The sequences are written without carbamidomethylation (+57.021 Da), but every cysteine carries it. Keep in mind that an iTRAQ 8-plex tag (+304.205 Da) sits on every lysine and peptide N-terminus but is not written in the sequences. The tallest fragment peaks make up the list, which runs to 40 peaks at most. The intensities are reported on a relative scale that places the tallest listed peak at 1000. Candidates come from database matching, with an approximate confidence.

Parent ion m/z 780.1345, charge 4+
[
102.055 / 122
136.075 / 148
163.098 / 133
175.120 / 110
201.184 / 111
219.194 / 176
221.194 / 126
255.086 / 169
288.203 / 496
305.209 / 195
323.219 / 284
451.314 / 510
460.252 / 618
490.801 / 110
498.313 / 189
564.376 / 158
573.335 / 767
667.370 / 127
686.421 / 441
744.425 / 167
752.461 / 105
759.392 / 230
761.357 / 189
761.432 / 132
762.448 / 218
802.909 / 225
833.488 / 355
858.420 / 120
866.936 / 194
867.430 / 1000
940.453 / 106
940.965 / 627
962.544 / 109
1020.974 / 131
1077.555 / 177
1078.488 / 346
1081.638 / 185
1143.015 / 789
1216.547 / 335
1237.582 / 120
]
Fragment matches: y1 (175.12) | y2 (288.20) | y4 (460.25) | y5 (573.34) | y6 (686.42) | y7 (833.49) | y8 (962.54) | y9 (1077.56) | y10 (1237.58) | b3^2 (490.80) | b7^2 (759.39) | b8^2 (802.91) | b9^2 (867.43) | b10^2 (940.97) | b11^2 (1020.97) | b12^2 (1078.49) | b13^2 (1143.02) | b14^2 (1216.55) | b9-H2O^2 (858.42) | imm E (102.06) | whole tag (305.21)
Assignment: KNEFM(+15.99)ENSEFCDEFILGDLR
Estimated confidence: 0.99
Modifications: oxidation on M5
Precursor mass error: +1.4 ppm
Explained intensity: 68%
Bond coverage: 13 of 19
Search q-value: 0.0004

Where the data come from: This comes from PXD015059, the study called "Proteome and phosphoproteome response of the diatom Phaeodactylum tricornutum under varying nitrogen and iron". The biological source of the sample is Phaeodactylum tricornutum. The sample: material: cells. Digestion of the proteins employed trypsin. The instrument in this experiment was LTQ Orbitrap Velos.